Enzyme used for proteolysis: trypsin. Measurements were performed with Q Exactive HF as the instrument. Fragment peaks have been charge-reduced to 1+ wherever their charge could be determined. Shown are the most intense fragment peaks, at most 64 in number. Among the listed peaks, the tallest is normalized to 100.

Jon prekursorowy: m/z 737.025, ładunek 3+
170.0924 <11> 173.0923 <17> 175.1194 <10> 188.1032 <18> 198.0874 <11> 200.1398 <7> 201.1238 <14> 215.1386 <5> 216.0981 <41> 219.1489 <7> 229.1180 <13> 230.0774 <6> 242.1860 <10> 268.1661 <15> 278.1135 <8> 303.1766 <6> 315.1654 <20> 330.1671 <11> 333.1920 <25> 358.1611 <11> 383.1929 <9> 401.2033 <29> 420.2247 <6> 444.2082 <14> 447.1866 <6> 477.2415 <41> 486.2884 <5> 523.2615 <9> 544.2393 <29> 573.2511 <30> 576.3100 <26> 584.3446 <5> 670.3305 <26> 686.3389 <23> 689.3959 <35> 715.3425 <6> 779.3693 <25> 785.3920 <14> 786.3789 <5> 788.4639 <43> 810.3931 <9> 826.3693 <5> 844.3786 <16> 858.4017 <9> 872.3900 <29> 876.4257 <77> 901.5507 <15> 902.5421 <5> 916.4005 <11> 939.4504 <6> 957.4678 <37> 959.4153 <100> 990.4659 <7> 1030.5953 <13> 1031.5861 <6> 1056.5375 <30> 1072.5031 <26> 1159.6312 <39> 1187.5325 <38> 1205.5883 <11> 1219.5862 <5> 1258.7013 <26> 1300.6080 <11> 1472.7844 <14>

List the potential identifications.
FVTEHTELVYNPPYADWK, 0.99

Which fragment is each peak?
216.0981 (y3-NH3²⁺) | 219.1489 (a2) | 330.1671 (internal VTE) | 333.1920 (y2) | 447.1866 (internal PYAD) | 477.2415 (b4) | 544.2393 (internal PPYAD) | 715.3425 (b6) | 779.3693 (y6) | 826.3693 (b7-H2O) | 844.3786 (b7) | 876.4257 (y7) | 939.4504 (b8-H2O) | 957.4678 (b8) | 990.4659 (y8) | 1056.5375 (b9) | 1219.5862 (b10)

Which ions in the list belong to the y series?
y2, y6, y7 and y8.

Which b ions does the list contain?
b4, b6, b7, b8, b9 and b10.

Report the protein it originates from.
aromatic-amino-acid transaminase (BJF96_g4713, A0A2J8C4K0), residues 194 to 211.